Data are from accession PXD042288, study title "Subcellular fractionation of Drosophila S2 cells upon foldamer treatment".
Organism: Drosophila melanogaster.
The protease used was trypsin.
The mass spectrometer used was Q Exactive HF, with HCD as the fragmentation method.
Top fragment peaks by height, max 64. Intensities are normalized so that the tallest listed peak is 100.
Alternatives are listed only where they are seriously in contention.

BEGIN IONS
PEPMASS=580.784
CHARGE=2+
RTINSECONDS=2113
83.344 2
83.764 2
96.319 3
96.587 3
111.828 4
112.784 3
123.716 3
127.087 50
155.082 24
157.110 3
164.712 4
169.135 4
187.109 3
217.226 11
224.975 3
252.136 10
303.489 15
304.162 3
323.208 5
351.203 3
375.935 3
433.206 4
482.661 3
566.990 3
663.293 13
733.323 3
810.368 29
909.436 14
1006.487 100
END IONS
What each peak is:
- 304.16: y2
- 433.21: y3
- 663.29: y5
- 810.37: y6
- 909.44: y7
- 1006.49: y8
- 155.08: b2
- 252.14: b3
- 351.20: b4
- 157.11: y1-H2O
- 127.09: a2
- 323.21: a4
Candidate: GPPVFTEEER
Assignment confidence: 99%
Monoisotopic mass: 1159.5510 Da; Backbone bonds with an ion: 6 of 9; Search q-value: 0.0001; Protein: ethanolamine-phosphate cytidylyltransferase (Pect, Q9VK25)